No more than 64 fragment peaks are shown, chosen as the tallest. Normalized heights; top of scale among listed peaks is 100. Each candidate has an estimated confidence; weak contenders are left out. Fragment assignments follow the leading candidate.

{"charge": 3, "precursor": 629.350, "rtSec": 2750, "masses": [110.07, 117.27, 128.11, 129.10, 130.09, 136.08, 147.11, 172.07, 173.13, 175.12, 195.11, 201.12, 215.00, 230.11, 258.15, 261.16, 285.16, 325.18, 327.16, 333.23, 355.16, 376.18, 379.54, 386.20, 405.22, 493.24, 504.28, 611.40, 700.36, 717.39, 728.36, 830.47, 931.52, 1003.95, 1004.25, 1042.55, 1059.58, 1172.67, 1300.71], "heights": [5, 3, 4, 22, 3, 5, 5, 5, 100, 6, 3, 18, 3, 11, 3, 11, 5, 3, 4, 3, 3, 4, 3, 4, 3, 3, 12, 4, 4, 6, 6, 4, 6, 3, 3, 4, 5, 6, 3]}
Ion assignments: y1 +K 147.11 | y2 +N 261.16 | y3 +D 376.18 | y4 +K 504.28 | y6 +NV 717.39 | y7 +L 830.47 | y8 +T 931.52 | y9 +Q 1059.58 | y10 +L 1172.67 | y11 +Q 1300.71 | b2 +SI 201.12 | b3 +G 258.15 | y1-H2O 129.10 | y1-NH3 130.09 | y6-NH3 700.36 | y9-NH3 1042.55 | b4-NH3 355.16 | a2 173.13 | int. GN 172.07 | int. TQ 230.11 | int. IGN 285.16
Candidates: {"SIGNLTQLQTLNVKDNK": "99%"}
Calculated monoisotopic mass: 1885.0269 Da; Intensity explained: 78%; Source protein: E3 ubiquitin-protein ligase LRSAM1 (LRSAM1, Q6UWE0); Protein positions: 122-138; Organism: Homo sapiens; Measured neutral mass: 1885.028 Da; Order taken from the database: S1-I2, N4-T6, N12-V13

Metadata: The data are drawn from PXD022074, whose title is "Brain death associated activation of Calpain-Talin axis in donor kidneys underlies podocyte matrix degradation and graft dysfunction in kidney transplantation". Origin (species): Homo sapiens. Sample details: run type: fraction series; material: kidney cortex biopsy, pooled; fraction: gel slice 08. Proteins were cut into peptides with trypsin. Instrument of acquisition: Q Exactive HF.